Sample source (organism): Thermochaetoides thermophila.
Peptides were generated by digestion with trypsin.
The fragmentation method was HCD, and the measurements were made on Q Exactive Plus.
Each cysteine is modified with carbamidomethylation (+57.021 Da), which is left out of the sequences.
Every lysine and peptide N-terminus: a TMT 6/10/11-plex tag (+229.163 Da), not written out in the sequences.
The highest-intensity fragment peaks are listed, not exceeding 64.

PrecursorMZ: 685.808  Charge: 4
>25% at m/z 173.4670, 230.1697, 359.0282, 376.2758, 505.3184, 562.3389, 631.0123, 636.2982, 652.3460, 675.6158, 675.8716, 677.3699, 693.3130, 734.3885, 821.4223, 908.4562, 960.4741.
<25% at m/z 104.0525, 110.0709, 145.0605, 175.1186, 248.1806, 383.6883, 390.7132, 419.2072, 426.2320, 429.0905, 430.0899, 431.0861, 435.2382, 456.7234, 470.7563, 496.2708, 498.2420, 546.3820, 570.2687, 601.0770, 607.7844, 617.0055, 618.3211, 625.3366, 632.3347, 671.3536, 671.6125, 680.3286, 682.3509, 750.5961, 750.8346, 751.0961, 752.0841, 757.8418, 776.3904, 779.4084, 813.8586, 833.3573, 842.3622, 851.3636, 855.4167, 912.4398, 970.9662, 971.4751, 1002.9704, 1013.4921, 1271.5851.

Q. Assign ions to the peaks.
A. 376.28 is y1; 734.39 is y5; 562.34 is y3; 908.46 is y7; 230.17 is whole tag; 677.37 is y4; 505.32 is y2; 821.42 is y6; 693.31 is b15^2+; 636.30 is b13^2+; 851.36 is b19^2+; 498.24 is b9-18^2+; 456.72 is b8^2+; 855.42 is b7; 104.05 is imm(M); 383.69 is b6-18^2+; 110.07 is imm(H); 842.36 is b19-18^2+; 607.78 is b12^2+; 750.83 is b16^2+; 912.44 is b8; 419.21 is b7-18^2+; 1013.49 is b9; 570.27 is b11-18^2+; 496.27 is b2; 145.06 is int(SG); 1271.59 is b13; 813.86 is b18-18^2+

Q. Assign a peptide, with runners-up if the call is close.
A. EHSGGSAGTSGGGGGN[Deamidated]GSGMSSGN[Deamidated]GEK
How sure: high

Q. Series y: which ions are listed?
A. y1, y2, y3, y4, y5, y6 and y7.

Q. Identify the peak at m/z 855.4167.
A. What appears at m/z 855.4167 is b7, namely the first 7 residues (EHSGGSA), charge 1+.